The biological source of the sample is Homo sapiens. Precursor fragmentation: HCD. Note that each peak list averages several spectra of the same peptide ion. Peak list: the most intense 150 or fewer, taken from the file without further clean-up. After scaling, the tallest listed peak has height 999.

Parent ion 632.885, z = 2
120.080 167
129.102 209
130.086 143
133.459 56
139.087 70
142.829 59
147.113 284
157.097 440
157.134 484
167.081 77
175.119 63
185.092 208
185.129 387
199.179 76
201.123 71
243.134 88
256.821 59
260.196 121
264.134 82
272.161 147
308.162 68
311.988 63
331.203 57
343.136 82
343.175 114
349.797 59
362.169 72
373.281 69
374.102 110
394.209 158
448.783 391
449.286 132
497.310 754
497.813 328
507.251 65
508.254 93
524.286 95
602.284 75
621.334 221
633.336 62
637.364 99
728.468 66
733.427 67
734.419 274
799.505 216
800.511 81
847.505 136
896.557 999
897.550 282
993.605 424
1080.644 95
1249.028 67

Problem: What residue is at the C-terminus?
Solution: K (lysine).

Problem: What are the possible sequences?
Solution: ALSPPAQNLLLK (confidence 99%)

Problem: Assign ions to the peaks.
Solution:
129.10,y1-H2O
130.09,y1-NH3
147.11,y1
157.10,int(SP-CO)
157.13,a2
167.08,int(SP-H2O)
185.09,int(SP)
185.13,b2
201.12,int(LS)
260.20,y2
272.16,b3
373.28,y3
394.21,int(PPAQ)
448.78,y8²⁺
449.29,y8²⁺ iso1
497.31,y9²⁺
497.81,y9²⁺ iso1
508.25,int(PPAQN)
524.29,int(PAQNL)
621.33,int(PPAQNL)
637.36,int(PAQNLL)
728.47,y6
799.51,y7
800.51,y7 iso1
896.56,y8
897.55,y8 iso1
993.61,y9
1080.64,y10

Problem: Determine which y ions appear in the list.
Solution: y1, y2, y3, y6, y7, y8, y9 and y10.